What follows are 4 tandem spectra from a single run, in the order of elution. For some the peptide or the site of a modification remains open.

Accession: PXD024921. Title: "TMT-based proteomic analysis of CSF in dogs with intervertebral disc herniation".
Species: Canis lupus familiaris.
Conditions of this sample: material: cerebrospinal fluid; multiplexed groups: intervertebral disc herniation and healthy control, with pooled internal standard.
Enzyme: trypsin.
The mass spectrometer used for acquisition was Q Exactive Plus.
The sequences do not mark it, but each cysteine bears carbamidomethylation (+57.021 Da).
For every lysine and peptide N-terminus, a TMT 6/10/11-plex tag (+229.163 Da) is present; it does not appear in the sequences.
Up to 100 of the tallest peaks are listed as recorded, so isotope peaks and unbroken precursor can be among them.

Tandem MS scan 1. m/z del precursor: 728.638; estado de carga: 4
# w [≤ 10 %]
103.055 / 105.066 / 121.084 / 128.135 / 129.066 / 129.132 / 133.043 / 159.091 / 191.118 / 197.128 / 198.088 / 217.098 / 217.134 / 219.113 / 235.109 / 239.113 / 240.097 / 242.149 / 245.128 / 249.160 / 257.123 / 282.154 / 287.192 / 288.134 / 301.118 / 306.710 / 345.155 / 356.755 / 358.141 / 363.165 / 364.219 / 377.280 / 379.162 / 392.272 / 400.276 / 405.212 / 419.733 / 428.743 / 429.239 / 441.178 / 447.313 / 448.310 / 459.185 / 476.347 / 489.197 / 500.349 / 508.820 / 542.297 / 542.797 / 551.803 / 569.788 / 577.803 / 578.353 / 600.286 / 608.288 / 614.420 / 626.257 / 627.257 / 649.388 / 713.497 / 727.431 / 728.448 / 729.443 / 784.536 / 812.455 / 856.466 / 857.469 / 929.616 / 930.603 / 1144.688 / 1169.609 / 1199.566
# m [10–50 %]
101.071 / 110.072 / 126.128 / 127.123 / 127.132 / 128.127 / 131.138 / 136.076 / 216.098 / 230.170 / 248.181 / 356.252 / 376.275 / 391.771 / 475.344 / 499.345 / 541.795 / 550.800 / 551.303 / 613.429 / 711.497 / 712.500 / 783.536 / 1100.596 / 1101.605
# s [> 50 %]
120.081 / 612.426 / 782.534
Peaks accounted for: no assignments
Proposed peptide: none found

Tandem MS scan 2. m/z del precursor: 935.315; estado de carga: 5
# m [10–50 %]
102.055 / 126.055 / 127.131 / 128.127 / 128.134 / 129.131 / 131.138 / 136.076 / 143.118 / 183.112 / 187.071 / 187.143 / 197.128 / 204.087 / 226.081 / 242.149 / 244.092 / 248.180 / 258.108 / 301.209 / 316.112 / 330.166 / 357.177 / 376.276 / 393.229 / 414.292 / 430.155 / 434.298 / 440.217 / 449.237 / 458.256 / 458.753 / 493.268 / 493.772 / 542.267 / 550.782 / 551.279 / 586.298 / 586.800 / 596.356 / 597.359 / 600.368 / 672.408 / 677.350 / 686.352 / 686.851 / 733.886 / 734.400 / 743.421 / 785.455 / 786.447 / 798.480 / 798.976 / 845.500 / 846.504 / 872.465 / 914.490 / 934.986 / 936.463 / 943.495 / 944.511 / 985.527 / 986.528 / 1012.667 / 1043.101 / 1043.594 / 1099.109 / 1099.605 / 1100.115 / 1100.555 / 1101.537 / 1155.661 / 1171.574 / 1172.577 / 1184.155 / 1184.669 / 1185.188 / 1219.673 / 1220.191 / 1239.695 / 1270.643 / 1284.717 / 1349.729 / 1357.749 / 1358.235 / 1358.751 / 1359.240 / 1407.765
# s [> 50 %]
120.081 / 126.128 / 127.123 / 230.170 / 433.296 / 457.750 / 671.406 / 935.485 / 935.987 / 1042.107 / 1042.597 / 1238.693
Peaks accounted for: no assignments
Proposed peptide: unassigned

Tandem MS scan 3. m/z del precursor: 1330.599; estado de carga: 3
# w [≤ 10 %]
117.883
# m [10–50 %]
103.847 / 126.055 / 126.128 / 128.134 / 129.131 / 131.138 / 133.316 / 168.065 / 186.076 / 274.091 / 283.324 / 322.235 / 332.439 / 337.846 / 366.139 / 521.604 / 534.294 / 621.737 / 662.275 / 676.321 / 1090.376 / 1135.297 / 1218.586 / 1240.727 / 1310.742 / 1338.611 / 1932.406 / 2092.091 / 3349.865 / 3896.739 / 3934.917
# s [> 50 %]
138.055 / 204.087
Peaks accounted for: no assignments
Proposed peptide: not identified

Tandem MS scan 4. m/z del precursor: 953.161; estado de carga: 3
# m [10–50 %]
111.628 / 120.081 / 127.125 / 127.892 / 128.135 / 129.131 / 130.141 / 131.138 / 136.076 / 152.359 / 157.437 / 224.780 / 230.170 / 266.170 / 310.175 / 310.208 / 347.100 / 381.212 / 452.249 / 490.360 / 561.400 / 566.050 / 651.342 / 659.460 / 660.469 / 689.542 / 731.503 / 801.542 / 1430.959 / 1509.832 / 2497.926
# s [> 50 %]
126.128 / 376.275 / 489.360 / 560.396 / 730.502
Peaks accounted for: no assignments
Proposed peptide: unassigned